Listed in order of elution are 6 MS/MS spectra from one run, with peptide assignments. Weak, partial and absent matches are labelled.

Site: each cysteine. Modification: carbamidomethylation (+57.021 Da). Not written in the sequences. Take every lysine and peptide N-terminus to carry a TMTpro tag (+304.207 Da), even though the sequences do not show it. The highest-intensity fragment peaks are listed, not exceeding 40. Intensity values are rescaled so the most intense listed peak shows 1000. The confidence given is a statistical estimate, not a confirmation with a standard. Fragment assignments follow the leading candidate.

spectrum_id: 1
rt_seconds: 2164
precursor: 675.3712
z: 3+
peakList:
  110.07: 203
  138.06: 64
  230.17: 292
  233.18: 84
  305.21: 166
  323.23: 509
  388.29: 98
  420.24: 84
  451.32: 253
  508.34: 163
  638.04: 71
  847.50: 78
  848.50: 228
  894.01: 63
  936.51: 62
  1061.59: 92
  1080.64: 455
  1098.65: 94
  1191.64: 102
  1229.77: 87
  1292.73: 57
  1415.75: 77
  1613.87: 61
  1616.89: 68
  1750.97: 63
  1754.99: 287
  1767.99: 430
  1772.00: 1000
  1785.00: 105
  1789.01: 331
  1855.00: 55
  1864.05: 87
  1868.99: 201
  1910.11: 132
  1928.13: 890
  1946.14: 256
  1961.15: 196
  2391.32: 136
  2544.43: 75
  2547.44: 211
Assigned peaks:
305.21: whole tag
451.32: y1
508.34: y2
847.50: y5
Interpretation: KSEGS(+79.97)PNQGK (0.80); or KS(+79.97)EGSPNQGK (0.05)

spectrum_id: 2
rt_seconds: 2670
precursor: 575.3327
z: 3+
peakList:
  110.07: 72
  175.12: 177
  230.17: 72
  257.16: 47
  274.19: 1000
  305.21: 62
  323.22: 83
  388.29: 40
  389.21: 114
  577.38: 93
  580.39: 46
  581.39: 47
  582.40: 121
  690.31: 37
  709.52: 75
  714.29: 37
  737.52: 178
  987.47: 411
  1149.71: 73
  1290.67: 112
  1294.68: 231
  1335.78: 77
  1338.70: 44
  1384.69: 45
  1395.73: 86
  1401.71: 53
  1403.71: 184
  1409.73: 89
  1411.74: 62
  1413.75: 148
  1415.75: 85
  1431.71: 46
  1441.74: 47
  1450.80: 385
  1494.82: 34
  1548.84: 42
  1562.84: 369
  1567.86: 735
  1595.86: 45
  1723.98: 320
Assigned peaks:
175.12: y1
257.16: y2-NH3
274.19: y2
305.21: whole tag
389.21: y3
690.31: y6
709.52: a1
737.52: b1
987.47: y9
1149.71: b5
1335.78: b7
1450.80: b8
1723.98: parent
Interpretation: KPTVDADDVR (0.99)
Calculated monoisotopic mass: 1722.9761 Da
Intensity explained: 49%

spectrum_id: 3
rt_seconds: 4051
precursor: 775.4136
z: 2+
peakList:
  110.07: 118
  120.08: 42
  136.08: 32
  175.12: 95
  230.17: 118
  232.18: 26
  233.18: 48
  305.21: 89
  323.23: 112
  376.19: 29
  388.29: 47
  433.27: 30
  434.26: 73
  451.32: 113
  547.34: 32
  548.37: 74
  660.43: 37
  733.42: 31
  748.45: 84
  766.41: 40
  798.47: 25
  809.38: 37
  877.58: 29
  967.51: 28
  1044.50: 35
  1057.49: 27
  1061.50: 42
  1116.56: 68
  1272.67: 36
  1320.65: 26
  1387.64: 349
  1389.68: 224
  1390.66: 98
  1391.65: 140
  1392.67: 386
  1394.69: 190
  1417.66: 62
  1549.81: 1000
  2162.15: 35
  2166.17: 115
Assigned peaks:
136.08: Imm-Y
175.12: y1
305.21: whole tag
434.26: b1
733.42: y7
766.41: parent-H2O^2
1044.50: b7-H2O
1116.56: y10
1549.81: parent
Interpretation: EGYYSTGLLSR (0.90)
Calculated monoisotopic mass: 1548.8109 Da
Intensity explained: 35%

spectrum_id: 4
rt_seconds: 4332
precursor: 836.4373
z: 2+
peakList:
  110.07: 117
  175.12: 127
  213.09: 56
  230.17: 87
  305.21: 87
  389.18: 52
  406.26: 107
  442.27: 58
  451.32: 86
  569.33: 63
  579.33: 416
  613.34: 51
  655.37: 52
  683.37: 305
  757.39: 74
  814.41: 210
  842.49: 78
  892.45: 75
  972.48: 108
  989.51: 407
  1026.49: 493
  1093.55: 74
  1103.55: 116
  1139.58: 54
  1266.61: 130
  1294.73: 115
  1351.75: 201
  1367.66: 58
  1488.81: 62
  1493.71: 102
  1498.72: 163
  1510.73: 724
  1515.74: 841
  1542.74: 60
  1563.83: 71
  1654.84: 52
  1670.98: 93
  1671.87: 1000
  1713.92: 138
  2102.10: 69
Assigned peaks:
175.12: y1
305.21: whole tag
406.26: b1
569.33: b2
579.33: y5
655.37: a3
683.37: b3
892.45: y8
972.48: y9-NH3
989.51: y9
1093.55: b7
1103.55: y10
1266.61: y11
1671.87: parent
Interpretation: TYNPPTDFSGLR (0.99)
Calculated monoisotopic mass: 1670.8589 Da
Intensity explained: 42%

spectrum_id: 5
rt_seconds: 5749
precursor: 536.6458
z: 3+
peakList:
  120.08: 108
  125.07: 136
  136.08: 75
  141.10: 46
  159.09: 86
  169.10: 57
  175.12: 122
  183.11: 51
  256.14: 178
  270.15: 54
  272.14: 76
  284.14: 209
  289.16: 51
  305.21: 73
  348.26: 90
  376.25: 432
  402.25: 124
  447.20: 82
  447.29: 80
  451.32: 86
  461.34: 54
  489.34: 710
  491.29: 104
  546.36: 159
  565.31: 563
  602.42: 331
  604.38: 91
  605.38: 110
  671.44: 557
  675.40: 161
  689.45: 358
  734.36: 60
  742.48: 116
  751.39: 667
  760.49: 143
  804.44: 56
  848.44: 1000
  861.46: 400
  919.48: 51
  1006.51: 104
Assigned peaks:
136.08: Imm-Y
141.10: internal-AP-CO
159.09: Imm-W
169.10: internal-AP
175.12: y1
256.14: internal-PW-CO
272.14: y2-NH3
284.14: internal-PW
289.16: y2
305.21: whole tag
348.26: a1
376.25: b1
402.25: y3
447.20: internal-PWY
461.34: a2
489.34: b2
565.31: y4
602.42: b3
671.44: b4-H2O
689.45: b4
734.36: y5-NH3
742.48: b5-H2O
751.39: y5
760.49: b5
848.44: y6
919.48: y7
1006.51: y8
Interpretation: ALLSAPWYLNR (0.99)
Calculated monoisotopic mass: 1606.9156 Da
Intensity explained: 80%

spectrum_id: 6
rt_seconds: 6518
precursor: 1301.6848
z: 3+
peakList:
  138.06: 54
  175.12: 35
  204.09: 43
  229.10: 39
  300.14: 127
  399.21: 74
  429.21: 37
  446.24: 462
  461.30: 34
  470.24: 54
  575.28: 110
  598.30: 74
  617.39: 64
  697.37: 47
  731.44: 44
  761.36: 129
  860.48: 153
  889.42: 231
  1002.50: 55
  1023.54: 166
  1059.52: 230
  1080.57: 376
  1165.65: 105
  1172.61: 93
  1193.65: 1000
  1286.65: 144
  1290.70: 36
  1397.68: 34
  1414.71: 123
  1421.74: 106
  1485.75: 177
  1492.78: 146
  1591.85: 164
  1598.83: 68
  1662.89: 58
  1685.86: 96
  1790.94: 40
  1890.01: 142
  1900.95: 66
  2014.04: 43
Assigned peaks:
175.12: y1
229.10: internal-PM
300.14: internal-PMA
399.21: internal-GLPM
429.21: y4-NH3
446.24: y4
461.30: b2
470.24: internal-PMAVA
575.28: y5
598.30: internal-PMAVAQ
617.39: b4
731.44: b5
761.36: y6
860.48: b6
889.42: y7
1002.50: y8
1023.54: b7
1059.52: y9
1080.57: b8
1165.65: a9
1172.61: y10
1193.65: b9
1286.65: y11
1290.70: b10
1397.68: y12-NH3
1414.71: y12
1421.74: b11
1485.75: y13
1492.78: b12
1591.85: b13
1598.83: y14
1662.89: b14
1685.86: y15
1790.94: b15
1890.01: b16
1900.95: y17
2014.04: y18
Interpretation: GVGVNEYGLPMAVAQVLSQSLAQNLGIQWEPSSR (0.99)
Calculated monoisotopic mass: 3902.0321 Da
Intensity explained: 97%

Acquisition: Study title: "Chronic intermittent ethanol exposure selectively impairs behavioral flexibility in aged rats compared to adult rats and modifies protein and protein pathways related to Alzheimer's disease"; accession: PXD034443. The biological material was derived from Rattus norvegicus. The sample: material: hippocampus; time: young adult (8 weeks old at start); tmt mix: ethanol gavage and water gavage rats; fraction: 1. Digested with trypsin. Which instrument? Q Exactive HF.